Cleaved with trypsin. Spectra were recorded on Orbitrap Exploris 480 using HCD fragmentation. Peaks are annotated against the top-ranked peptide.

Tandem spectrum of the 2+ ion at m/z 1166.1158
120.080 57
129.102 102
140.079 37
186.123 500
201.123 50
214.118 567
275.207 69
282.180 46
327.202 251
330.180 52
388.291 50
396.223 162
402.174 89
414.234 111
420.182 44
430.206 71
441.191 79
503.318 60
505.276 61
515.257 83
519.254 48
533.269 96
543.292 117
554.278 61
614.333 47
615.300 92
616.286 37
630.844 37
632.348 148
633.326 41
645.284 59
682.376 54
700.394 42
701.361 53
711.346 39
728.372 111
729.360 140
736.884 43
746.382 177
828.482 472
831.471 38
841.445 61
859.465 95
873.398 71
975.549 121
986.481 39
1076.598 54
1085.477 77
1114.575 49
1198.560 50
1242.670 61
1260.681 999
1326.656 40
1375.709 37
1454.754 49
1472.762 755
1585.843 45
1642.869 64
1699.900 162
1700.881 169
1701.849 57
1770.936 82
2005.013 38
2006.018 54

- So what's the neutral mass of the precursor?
  Mass (neutral) 2330.217 Da, computed as (m/z − 1.00728) × 2.

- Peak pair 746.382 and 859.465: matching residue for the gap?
  The gap comes to 113.083. The residue that fits is leucine or isoleucine (L/I), residue mass 113.084.

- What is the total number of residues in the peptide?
  22 residues long.

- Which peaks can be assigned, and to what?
  y2 = 275.207 | y3 = 388.291 | y4 = 503.318 | y7 = 828.482 | y8 = 975.549 | y9 = 1076.598 | y11 = 1260.681 | y11++ = 630.844 | y12 = 1375.709 | y13 = 1472.762 | y13++ = 736.884 | y14 = 1585.843 | y15 = 1642.869 | y17 = 1770.936 | y19 = 2005.013 | b2 = 214.118 | b3 = 327.202 | b4 = 414.234 | b8 = 746.382 | b9 = 859.465 | y1-H2O = 129.102 | y11-H2O = 1242.670 | y13-H2O = 1454.754 | b4-H2O = 396.223 | b5-H2O = 543.292 | b6-H2O = 614.333 | b8-H2O = 728.372 | b8-NH3 = 729.360 | a2 = 186.123 | a9 = 831.471 | int. IS = 201.123 | int. PVEDI = 554.278 | int. PDPSTF = 645.284 | int. PVEDIK = 682.376 | imm(F) = 120.080 | y19 13C = 2006.018

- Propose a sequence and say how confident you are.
  NVISFAGGLPDPSTFPVEDIKK
Reliability: 99%